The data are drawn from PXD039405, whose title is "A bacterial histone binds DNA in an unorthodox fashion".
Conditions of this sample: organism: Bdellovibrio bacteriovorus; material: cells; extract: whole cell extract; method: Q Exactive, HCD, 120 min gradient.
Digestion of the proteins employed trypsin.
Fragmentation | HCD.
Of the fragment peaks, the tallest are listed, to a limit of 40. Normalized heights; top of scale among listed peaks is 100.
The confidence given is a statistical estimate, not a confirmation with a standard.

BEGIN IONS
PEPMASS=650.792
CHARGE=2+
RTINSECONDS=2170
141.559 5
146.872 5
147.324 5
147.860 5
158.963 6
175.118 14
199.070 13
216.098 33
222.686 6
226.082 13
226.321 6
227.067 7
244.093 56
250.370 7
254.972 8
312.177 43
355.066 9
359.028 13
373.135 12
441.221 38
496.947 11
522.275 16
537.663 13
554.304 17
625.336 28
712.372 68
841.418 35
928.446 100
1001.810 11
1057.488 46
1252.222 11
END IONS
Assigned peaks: [(175.118, "y1"), (312.177, "y2"), (441.221, "y3"), (554.304, "y4"), (625.336, "y5"), (712.372, "y6"), (841.418, "y7"), (928.446, "y8"), (1057.488, "y9"), (244.093, "b2"), (373.135, "b3"), (226.082, "b2-H2O"), (227.067, "b2-NH3"), (216.098, "a2")]
Rank 1: NEESESAIEHR, 99%
Modifications: none | Bond coverage: 9 of 10 | Protein match: NtrC family transcriptional regulator (B9G79_09635, A0A1Z3N8Q0) | Residues: 173-183 | Organism: Bdellovibrio bacteriovorus